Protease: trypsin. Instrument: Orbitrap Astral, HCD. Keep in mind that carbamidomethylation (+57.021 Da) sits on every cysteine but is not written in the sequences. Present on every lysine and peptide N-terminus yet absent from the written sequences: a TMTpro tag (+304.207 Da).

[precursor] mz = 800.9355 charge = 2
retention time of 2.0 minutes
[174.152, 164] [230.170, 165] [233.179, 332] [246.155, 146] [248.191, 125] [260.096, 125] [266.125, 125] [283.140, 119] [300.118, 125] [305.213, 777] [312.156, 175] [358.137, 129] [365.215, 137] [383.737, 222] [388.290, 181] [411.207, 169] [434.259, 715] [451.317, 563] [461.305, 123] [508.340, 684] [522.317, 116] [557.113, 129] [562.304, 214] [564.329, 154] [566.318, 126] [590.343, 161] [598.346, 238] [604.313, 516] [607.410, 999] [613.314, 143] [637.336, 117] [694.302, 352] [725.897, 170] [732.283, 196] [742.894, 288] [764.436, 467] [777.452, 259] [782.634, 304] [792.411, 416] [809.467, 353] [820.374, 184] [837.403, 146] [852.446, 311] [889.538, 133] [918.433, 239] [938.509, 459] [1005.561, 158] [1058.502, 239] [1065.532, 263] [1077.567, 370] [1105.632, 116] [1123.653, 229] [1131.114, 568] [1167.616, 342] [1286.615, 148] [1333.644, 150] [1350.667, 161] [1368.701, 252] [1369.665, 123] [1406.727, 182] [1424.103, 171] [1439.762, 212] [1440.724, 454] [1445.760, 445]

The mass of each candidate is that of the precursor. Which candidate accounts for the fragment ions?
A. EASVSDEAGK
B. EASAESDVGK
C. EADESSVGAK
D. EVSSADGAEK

B, EASAESDVGK. Matched b and y ions stand at 4 for A, 8 for B, 3 for C and 3 for D.

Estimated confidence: confident
Annotation: intact tag (305.213); b1 (434.259); y1 (451.317); y2 (508.340); a3 (564.329); y3 (607.410); b5 (792.411); y5 (809.467); y6 (938.509); y9 (1167.616)